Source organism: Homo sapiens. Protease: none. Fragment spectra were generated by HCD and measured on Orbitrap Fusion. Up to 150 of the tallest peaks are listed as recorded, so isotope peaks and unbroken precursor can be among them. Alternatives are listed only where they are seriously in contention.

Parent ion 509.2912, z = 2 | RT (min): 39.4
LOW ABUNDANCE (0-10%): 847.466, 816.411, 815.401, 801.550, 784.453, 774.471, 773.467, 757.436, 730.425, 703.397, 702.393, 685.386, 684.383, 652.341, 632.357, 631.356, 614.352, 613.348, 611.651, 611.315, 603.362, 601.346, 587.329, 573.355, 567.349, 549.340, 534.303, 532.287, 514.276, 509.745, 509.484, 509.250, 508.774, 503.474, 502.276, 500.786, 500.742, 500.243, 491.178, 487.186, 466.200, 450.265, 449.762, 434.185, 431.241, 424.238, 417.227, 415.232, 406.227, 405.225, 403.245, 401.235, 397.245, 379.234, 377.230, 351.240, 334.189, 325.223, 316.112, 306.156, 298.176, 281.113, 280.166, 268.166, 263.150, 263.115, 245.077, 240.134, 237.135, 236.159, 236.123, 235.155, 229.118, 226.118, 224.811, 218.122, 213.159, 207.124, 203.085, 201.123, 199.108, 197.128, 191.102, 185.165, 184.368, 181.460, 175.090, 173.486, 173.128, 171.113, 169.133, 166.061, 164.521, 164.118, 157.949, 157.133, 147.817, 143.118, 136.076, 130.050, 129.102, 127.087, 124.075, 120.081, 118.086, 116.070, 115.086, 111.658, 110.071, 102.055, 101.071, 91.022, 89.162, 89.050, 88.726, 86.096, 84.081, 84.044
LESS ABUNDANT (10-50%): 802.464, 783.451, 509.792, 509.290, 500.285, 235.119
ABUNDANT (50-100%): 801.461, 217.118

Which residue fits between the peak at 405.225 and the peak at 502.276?
The observed gap, 97.051, agrees with the residue mass of proline (P), 97.053.

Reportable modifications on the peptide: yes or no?
None.

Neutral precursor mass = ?
Computed: 1016.568 Da. Method: (m/z − 1.00728) × 2.

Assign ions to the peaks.
217.118 y(2), 847.466 y(8), 424.238 y(8)++, 171.113 b(2), 268.166 b(3), 405.225 b(4), 502.276 b(5), 601.346 b(6), 702.393 b(7), 801.461 b(8), 401.235 b(8)++, 449.762 b(9)++, 102.055 y(1)-H2O, 199.108 y(2)-H2O, 298.176 y(3)-H2O, 415.232 y(8)-H2O++, 684.383 b(7)-H2O, 783.451 b(8)-H2O, 143.118 a(2), 377.230 a(4), 573.355 a(6), 773.467 a(8), 500.285 p-H2O++, 509.290 p++, 169.133 internal PV-CO, 173.128 internal VT-CO, 197.128 internal PV, 201.123 internal VT, 207.124 internal PH-CO, 235.119 internal PH, 306.156 internal APH, 334.189 internal HPV, 397.245 internal PVTV, 431.241 internal PHPV, 532.287 internal PHPVT, 631.356 internal PHPVTV, 110.071 imm(H), 218.122 y(2) 13C, 236.123 internal PH 13C, 406.227 b(4) 13C, 450.265 b(9)++ 13C, 500.786 p-H2O++ 13C, 509.792 p++ 13C, 632.357 internal PHPVTV 13C, 685.386 b(7)-H2O 13C, 703.397 b(7) 13C, 774.471 a(8) 13C, 784.453 b(8)-H2O 13C, 802.464 b(8) 13C

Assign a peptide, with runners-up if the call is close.
VAPHPVTVPT (very high, 99%)

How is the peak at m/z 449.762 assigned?
For m/z 449.762, the assignment is b(9)++: the first 9 residues (VAPHPVTVP), charge 2+.

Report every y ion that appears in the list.
y2 and y8.